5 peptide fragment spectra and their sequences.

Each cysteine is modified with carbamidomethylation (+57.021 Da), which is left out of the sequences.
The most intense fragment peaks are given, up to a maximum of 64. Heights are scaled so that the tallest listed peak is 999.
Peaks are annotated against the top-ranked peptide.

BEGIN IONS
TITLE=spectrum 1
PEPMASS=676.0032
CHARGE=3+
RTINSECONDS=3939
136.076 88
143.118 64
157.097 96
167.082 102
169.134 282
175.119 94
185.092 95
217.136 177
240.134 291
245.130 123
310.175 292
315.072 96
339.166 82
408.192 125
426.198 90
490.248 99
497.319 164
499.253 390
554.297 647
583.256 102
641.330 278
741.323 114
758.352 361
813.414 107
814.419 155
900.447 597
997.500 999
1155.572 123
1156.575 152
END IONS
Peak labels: [(997.500, "y9"), (554.297, "y4"), (900.447, "y8"), (499.253, "y9^2"), (758.352, "b8"), (310.175, "y2"), (641.330, "y5"), (217.136, "a2"), (1156.575, "y11 M+1"), (408.192, "int. PFY"), (1155.572, "y11"), (245.130, "b2"), (741.323, "b8-17"), (813.414, "y7"), (167.082, "int. PS-18"), (490.248, "y9-18^2"), (157.097, "int. PS-28"), (185.092, "int. PS"), (136.076, "Y immonium")]
Hits:
1) IMAENAAGISAPSATSPFYK, 0.90
Modifications: none
Precursor error: +0.0 ppm
Bond coverage: 9 of 19
Protein: Titin (Ttn, A2ASS6)
Measured neutral mass: 2024.988 Da

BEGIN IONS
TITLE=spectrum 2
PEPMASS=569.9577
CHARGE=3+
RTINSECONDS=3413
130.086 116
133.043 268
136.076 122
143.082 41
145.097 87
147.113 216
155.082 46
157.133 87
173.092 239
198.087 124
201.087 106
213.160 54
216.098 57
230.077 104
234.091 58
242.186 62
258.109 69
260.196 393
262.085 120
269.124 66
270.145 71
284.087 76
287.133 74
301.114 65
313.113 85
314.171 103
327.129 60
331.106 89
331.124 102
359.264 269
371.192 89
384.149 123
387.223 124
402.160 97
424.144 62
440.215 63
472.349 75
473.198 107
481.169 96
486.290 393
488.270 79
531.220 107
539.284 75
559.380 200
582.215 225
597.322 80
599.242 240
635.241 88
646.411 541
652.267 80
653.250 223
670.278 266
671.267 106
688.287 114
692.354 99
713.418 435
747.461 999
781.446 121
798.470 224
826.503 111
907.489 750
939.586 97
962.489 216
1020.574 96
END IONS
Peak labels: [(747.461, "y7"), (907.489, "y8"), (646.411, "y6"), (260.196, "y2"), (359.264, "y3"), (133.043, "C(cam) immonium"), (670.278, "b8-18"), (599.242, "b7-18"), (173.092, "b2"), (147.113, "y1"), (559.380, "y5"), (387.223, "int. SSIV"), (198.087, "int. TN-18"), (384.149, "b4-18"), (262.085, "int. CT"), (130.086, "y1-17"), (688.287, "b8"), (473.198, "b5"), (671.267, "b8-17"), (230.077, "int. ND"), (331.124, "int. TND"), (402.160, "b4"), (1020.574, "y9"), (145.097, "a2"), (313.113, "int. TND-18"), (472.349, "y4"), (287.133, "b3"), (269.124, "b3-18"), (301.114, "int. NDA"), (242.186, "y2-18"), (234.091, "int. CT-28"), (216.098, "int. TN"), (213.160, "int. IV"), (155.082, "b2-18")]
Hits:
1) ATNDAGSALCTSSIVIK, 0.99
Modifications: only the fixed ones
Precursor error: +0.2 ppm
Bond coverage: 13 of 16
Protein: Titin (Ttn, A2ASS6)
Measured neutral mass: 1706.851 Da

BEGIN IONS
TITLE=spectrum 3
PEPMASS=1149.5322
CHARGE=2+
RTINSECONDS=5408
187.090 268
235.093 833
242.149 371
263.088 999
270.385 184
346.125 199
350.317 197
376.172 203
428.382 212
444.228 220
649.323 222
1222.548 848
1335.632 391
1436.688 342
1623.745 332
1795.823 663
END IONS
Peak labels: [(263.088, "b2"), (1222.548, "y10"), (235.093, "a2"), (1335.632, "y11"), (242.149, "int. LQ"), (1436.688, "y12"), (649.323, "y5"), (444.228, "int. MLQA"), (376.172, "b3"), (346.125, "int. TED")]
Hits:
1) MMLQATGETITEDDIEELMK, 0.90
Modifications: none
Precursor error: +0.9 ppm
Bond coverage: 6 of 19
Protein: Troponin C, slow skeletal and cardiac muscles (Tnnc1, P19123)
Measured neutral mass: 2297.050 Da

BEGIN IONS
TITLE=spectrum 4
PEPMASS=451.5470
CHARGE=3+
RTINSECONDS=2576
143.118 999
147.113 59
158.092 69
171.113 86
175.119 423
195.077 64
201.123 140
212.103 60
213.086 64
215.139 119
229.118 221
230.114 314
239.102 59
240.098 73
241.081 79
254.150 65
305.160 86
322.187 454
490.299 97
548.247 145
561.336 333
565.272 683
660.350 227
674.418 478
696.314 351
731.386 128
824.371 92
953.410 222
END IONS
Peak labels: [(143.118, "a2"), (565.272, "y4"), (322.187, "y2"), (175.119, "y1"), (696.314, "y5"), (230.114, "int. TQ"), (953.410, "y7"), (548.247, "y4-17"), (215.139, "int. IT"), (824.371, "y6"), (171.113, "b2"), (305.160, "y2-17"), (158.092, "y1-17"), (254.150, "b3-18"), (212.103, "int. TQ-18")]
Hits:
1) GITQEQMNEFR, 0.99
Modifications: none
Precursor error: +0.1 ppm
Bond coverage: 7 of 10
Protein: Alpha-actinin-2 (Actn2, Q9JI91)
Measured neutral mass: 1351.619 Da

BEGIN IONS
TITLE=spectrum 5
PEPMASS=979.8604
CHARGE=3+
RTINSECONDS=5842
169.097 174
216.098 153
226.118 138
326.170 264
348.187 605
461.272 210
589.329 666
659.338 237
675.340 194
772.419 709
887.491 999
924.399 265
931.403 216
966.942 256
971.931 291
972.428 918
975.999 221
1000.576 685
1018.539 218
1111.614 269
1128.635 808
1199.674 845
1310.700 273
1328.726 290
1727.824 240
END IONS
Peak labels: [(887.491, "y8"), (1199.674, "y11"), (1128.635, "y10"), (772.419, "b7"), (1000.576, "y9"), (589.329, "y5"), (348.187, "y3"), (1310.700, "y12-17"), (1111.614, "y10-17"), (326.170, "int. PLD"), (659.338, "b6"), (461.272, "y4"), (169.097, "int. PA"), (216.098, "int. TN"), (226.118, "b2-18")]
Hits:
1) DKTNISLPLDTPAMLQAQINALQISNK, 0.90
Modifications: none
Precursor error: -1.6 ppm
Bond coverage: 9 of 26
Protein: Nebulin (Neb, A0A571BF58)
Measured neutral mass: 2936.559 Da

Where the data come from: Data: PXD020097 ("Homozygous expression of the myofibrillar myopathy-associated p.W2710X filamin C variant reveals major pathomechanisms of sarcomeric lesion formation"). Taxon: Mus musculus. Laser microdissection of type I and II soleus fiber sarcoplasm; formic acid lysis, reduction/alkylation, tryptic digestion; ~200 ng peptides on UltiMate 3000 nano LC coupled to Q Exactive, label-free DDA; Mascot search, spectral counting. Enzymatic digestion was performed using trypsin. Measurements were performed with Q Exactive as the instrument.